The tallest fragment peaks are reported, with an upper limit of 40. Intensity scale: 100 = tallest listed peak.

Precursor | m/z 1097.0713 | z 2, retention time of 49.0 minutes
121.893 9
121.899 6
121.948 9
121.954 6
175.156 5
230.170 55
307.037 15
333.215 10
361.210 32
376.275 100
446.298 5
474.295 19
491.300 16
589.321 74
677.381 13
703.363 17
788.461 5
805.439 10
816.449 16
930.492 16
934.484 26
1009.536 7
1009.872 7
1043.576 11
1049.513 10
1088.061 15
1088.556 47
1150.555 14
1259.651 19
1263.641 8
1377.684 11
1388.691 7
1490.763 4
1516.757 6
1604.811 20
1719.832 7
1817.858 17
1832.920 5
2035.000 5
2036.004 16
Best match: (+229.16)-MLDNLNLTDEQWDK(+229.16)
Confidence: almost certain, 99%
Lower-ranked matches: n/a
Precursor mass error: +4.2 ppm
Intensity explained: 87%
Bonds covered: 13 of 13
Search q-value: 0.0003
Neutral mass: 2192.128 Da
Residues whose order the peaks leave open: none
Marked peaks: y1 376.275, y2 491.300, y3 677.381, y4 805.439, y5 934.484, y6 1049.513, y7 1150.555, y8 1263.641, y9 1377.684, y10 1490.763, y11 1604.811, y12 1719.832, y13 1832.920, b1 361.210, b2 474.295, b3 589.321, b4 703.363, b5 816.449, b6 930.492, b7 1043.576, b9 1259.651, b10 1388.691, b11 1516.757, b13 1817.858, a1 333.215, a2 446.298, precursor-H2O++ 1088.061, precursor-NH3++ 1088.556, whole tag 230.170

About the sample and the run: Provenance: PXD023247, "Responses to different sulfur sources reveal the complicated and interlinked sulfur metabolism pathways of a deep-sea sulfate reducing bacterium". Species: Oceanidesulfovibrio marinus. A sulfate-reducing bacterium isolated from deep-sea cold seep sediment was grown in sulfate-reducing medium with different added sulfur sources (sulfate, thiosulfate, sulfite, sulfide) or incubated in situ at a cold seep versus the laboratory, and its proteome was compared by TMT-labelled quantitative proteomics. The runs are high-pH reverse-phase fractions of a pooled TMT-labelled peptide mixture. The sample: run type: fraction series; strain: CS1; material: cells. Enzyme: trypsin. Acquisition: HCD on Q Exactive Plus.